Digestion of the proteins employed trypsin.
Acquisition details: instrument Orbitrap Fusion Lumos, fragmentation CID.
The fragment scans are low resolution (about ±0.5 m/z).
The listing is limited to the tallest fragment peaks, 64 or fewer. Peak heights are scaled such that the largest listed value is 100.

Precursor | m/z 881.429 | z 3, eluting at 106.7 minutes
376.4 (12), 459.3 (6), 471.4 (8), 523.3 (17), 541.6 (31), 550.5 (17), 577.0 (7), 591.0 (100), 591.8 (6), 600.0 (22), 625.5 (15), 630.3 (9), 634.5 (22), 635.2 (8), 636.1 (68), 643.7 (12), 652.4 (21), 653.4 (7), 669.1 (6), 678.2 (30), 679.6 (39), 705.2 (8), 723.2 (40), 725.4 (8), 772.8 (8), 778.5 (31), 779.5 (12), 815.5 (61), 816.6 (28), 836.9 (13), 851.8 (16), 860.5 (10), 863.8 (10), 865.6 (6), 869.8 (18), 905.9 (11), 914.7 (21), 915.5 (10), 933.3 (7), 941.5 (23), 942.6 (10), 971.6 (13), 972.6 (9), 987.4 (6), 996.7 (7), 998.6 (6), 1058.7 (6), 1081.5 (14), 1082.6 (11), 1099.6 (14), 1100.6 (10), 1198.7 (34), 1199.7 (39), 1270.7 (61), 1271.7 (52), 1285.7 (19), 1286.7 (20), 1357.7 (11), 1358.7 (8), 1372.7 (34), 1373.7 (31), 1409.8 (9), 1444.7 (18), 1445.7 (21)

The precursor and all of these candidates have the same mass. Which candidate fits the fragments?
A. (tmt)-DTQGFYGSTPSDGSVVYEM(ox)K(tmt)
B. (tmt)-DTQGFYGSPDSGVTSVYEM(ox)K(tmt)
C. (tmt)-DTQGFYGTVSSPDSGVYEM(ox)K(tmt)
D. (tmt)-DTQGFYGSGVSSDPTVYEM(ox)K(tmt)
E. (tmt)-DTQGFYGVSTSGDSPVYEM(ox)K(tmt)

C
Matched b and y ions per candidate: 13 for A, 12 for B, 23 for C, 11 for D and 16 for E.

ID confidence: 0.99
Ion assignments: 636.1 -> y9^2 | 1270.7 -> y9 | 815.5 -> y4 | 1271.7 -> y9 iso1 | 723.2 -> y11^2 | 679.6 -> y10^2 | 1372.7 -> b11 | 1198.7 -> b9 | 1373.7 -> b11 iso1 | 778.5 -> b5 | 678.2 -> b11-18^2 | 816.6 -> y4 iso1 | 941.5 -> b6 | 600.0 -> b9^2 | 914.7 -> b16^2 | 652.4 -> y3 | 1285.7 -> b10 | 1444.7 -> y11 | 550.5 -> b8^2 | 523.3 -> y2 | 851.8 -> y14^2 | 1099.6 -> b8 | 1081.5 -> b8-18 | 971.6 -> y6 | 779.5 -> b5 iso1 | 376.4 -> y1 | 643.7 -> b10^2 | 1357.7 -> y10 | 1100.6 -> b8 iso1 | 942.6 -> b6 iso1 | 972.6 -> y6 iso1 | 1358.7 -> y10 iso1 | 772.8 -> y12^2 | 471.4 -> b6^2 | 933.3 -> y15^2 | 653.4 -> y3 iso1 | 1058.7 -> y7 | 998.6 -> b7